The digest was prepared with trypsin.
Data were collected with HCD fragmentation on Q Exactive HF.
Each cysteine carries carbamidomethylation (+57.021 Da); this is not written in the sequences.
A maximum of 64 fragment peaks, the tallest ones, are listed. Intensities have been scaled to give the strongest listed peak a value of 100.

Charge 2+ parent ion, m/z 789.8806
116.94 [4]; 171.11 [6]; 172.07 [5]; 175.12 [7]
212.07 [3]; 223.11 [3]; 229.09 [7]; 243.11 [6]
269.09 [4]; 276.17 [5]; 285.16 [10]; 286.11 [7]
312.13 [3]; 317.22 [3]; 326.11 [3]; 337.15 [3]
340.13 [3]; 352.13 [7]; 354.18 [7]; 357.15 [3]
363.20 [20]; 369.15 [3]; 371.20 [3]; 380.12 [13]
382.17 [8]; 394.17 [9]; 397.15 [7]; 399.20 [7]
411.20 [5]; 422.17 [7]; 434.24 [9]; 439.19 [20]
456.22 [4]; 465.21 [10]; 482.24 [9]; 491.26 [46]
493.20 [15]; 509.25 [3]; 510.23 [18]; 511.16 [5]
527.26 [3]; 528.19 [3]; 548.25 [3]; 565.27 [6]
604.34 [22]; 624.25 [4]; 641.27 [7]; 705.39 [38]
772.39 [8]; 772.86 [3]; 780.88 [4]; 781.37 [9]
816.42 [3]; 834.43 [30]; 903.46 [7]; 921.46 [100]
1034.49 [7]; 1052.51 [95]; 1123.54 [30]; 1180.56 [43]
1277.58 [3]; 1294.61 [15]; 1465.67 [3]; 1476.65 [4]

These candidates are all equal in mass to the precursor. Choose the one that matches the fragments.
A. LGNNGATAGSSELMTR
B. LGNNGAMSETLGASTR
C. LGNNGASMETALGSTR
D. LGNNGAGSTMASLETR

B = LGNNGAMSETLGASTR. b and y ions that find a matching peak: 12 for A, 18 for B, 16 for C and 12 for D.

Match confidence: near certain, 99%
Fragment annotation: 921.46 y9; 1052.51 y10; 491.26 y5; 1180.56 y12; 705.39 y7; 834.43 y8; 1123.54 y11; 604.34 y6; 363.20 y3; 439.19 b5-NH3; 510.23 b6-NH3; 1294.61 y13; 285.16 b3; 434.24 y4; 781.37 precursor-NH3^2+; 382.17 b4-NH3; 286.11 internal GNN; 399.20 b4; 641.27 b7-NH3; 229.09 internal NN; 903.46 y9-H2O; 1034.49 y10-H2O; 175.12 y1; 243.11 internal NGA; 171.11 b2; 172.07 internal GN; 276.17 y2; 456.22 b5; 780.88 precursor-H2O^2+; 1277.58 y13-NH3; 816.42 y8-H2O; 357.15 internal NNGA; 1465.67 y15; 509.25 b6-H2O; 371.20 a4